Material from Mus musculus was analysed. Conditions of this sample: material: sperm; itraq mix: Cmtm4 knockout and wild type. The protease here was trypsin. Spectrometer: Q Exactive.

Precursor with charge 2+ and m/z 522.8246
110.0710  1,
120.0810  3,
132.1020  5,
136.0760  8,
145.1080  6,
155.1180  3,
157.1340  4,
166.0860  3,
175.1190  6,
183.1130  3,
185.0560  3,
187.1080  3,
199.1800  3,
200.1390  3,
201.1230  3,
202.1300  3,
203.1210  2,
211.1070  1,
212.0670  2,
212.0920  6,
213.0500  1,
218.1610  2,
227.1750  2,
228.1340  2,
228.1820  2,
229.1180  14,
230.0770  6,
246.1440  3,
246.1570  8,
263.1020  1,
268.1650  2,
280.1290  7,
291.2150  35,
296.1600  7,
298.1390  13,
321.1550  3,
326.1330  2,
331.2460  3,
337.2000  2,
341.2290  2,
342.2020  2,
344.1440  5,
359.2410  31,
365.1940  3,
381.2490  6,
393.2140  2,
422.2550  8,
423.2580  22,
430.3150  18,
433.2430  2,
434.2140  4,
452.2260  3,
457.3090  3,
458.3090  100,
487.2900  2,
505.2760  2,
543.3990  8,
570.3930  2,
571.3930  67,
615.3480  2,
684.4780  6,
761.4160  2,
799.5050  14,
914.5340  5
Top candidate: (itraq4)-TLVLLDNL
Match probability: 99%
PTMs: an iTRAQ 4-plex tag on the N-terminus
Elemental formula: C45[13C]3H85N10[15N]O14
Monoisotopic mass: 1043.6348 Da
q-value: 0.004
Source protein: Dolichyl-diphosphooligosaccharide--protein glycosyltransferase 48 kDa subunit (Ddost, O54734)
Precursor neutral mass: 1043.635 Da
Cleavage: one end was not made by the enzyme
Identified fragments: 132.10 [y1] | 145.11 [tag ion] | 199.18 [internal-LL-CO] | 218.16 [a1] | 227.18 [internal-LL] | 228.13 [y2-H2O] | 229.12 [y2-NH3] | 230.08 [internal-DN] | 246.14 [y2] | 246.16 [b1] | 331.25 [a2] | 341.23 [b2-H2O] | 342.20 [internal-LLD] | 344.14 [y3-NH3] | 359.24 [b2] | 430.32 [a3] | 458.31 [b3] | 543.40 [a4] | 571.39 [b4] | 684.48 [b5] | 799.51 [b6]